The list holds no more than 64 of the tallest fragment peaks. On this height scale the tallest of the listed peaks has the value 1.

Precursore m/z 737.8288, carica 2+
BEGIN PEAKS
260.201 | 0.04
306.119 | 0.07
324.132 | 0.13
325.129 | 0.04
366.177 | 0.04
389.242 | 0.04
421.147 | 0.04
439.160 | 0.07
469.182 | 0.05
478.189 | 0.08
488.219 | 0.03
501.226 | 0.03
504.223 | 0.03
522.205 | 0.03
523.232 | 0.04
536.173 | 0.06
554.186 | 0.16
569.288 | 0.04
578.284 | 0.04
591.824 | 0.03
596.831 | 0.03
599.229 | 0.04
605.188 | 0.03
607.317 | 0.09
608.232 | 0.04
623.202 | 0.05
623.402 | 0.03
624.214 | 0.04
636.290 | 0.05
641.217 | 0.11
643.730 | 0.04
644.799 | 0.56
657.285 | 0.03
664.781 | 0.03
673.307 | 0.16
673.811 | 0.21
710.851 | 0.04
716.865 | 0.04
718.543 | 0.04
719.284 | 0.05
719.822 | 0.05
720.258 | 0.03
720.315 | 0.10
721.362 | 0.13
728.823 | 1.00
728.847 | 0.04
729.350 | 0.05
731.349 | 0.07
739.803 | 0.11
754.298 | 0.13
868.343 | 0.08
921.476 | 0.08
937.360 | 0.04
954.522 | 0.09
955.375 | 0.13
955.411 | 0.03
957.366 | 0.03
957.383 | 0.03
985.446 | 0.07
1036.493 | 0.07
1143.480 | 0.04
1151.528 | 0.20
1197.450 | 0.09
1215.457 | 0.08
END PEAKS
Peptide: EGHDDSINSMEIK
Conf.: 99%
Calculated monoisotopic mass: 1473.6406 Da
Mass error: +1.7 ppm
Precursor neutral mass: 1473.643 Da
Residues the ladder does not order: none
Identified fragments: y2 = 260.201, y3 = 389.242, y5 = 607.317, y6 = 721.362, y8 = 921.476, y9 = 1036.493, y10 = 1151.528, y11++ = 644.799, y12++ = 673.307, b3 = 324.132, b4 = 439.160, b5 = 554.186, b6 = 641.217, b7 = 754.298, b8 = 868.343, b9 = 955.375, b9++ = 478.189, b11 = 1215.457, b11++ = 608.232, b12++ = 664.781, y11-NH3++ = 636.290, b3-H2O = 306.119, b4-H2O = 421.147, b5-H2O = 536.173, b6-H2O = 623.202, b9-H2O = 937.360, b9-H2O++ = 469.182, b11-H2O = 1197.450, b11-H2O++ = 599.229, precursor-H2O++ = 728.823, y12++ isotope = 673.811

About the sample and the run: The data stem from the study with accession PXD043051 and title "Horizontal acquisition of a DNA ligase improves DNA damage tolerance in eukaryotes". The biological material was derived from Adineta vaga. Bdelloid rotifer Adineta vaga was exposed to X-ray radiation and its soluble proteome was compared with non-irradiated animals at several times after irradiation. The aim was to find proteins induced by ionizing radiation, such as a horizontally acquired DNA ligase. Experimental condition: material: whole animal soluble protein extract. Proteins were subjected to digestion with trypsin. Measured on timsTOF Pro.